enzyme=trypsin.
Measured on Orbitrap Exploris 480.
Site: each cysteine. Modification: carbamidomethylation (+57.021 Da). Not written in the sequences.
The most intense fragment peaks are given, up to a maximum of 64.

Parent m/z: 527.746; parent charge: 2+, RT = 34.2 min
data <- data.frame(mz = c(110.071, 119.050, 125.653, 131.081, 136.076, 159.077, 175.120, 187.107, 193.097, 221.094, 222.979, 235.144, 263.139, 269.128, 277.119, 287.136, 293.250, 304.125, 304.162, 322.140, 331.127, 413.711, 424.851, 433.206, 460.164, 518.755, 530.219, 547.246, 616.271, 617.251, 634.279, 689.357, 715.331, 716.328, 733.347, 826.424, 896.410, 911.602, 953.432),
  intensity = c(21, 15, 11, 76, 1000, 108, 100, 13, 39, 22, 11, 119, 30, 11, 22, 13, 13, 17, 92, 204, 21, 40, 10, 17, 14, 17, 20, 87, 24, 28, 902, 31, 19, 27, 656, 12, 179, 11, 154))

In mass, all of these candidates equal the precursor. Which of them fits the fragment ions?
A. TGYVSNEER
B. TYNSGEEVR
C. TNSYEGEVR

A, sequence TGYVSNEER. Matched b and y ion counts: 10 for A, 2 for B and 2 for C.

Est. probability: 0.90
Peak annotations: 131.08 a2, 136.08 Y immonium, 159.08 b2, 175.12 y1, 187.11 int. VS, 193.10 int. GY-28, 221.09 int. GY, 235.14 int. YV-28, 263.14 int. YV, 287.14 y2-17, 304.16 y2, 322.14 b3, 331.13 int. SNE, 433.21 y3, 460.16 int. SNEE, 530.22 y4-17, 547.25 y4, 616.27 y5-18, 617.25 y5-17, 634.28 y5, 715.33 y6-18, 733.35 y6, 896.41 y7, 953.43 y8